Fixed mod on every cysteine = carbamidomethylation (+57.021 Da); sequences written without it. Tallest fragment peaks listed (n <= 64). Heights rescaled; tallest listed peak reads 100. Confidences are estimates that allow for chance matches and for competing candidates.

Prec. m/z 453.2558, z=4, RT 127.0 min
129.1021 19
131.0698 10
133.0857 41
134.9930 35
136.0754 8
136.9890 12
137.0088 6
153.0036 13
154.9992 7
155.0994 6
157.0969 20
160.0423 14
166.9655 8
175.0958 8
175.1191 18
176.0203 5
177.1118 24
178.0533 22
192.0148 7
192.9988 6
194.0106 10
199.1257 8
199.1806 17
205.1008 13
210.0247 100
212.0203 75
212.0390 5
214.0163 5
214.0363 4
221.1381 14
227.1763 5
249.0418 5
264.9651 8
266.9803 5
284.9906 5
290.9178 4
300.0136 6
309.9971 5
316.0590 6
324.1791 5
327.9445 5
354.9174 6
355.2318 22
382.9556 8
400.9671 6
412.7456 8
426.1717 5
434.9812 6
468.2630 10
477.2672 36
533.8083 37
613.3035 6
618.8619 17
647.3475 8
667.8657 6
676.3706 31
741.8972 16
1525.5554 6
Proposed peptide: ILTMDGLIEDIKHRR
How sure: near certain
Formula: C78H136N24O23S
Precursor mass error: +0.6 ppm
Explained intensity: 28%
Bonds covered: 9 of 14
Organism: Homo sapiens
Observed mass: 1808.994 Da
Residues the ladder does not order: G6-L7, I11-R14
Peak assignments: y1 = 175.1191 | a2 = 199.1806 | b2 = 227.1763 | y5^2 = 355.2318 | y6^2 = 412.7456 | y7-H2O^2 = 468.2630 | y7^2 = 477.2672 | y8^2 = 533.8083 | b6-H2O = 613.3035 | y10^2 = 618.8619 | y11-NH3^2 = 667.8657 | y11^2 = 676.3706 | y12^2 = 741.8972

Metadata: The study covers Homo sapiens and Mus musculus. The peptides result from digestion with trypsin. Which instrument? Q Exactive.